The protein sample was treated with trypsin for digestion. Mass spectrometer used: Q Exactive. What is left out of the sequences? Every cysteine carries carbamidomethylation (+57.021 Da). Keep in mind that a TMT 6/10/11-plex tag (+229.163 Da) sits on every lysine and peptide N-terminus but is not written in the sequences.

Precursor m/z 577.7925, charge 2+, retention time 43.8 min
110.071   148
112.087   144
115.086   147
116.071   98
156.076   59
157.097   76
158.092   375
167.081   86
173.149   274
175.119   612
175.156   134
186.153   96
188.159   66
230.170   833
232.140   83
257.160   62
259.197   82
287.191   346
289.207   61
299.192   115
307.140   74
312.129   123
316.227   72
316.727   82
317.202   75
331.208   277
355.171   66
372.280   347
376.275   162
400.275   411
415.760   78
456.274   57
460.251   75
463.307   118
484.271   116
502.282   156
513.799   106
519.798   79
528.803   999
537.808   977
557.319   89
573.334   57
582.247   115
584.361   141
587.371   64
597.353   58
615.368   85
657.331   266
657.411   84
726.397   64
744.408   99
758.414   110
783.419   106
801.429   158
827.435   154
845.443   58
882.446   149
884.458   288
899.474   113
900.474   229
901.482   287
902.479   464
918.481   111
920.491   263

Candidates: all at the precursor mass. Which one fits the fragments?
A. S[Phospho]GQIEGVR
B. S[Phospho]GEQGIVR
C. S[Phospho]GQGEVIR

A fits best. b and y ions with a match: 6 for A, 2 for B and 4 for C.

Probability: 99%
Fragment annotation: imm R-NH3 at 112.087 | y1-NH3 at 158.092 | y1 at 175.119 | cleaved tag at 230.170 | y2-NH3 at 257.160 | y3 at 331.208 | y4 at 460.251 | b3-H3PO4 at 484.271 | precursor-H3PO4++ at 528.803 | y5 at 573.334 | b3 at 582.247 | b4-H3PO4 at 597.353 | b5-H3PO4 at 726.397 | y7 at 758.414 | b6-H3PO4 at 783.419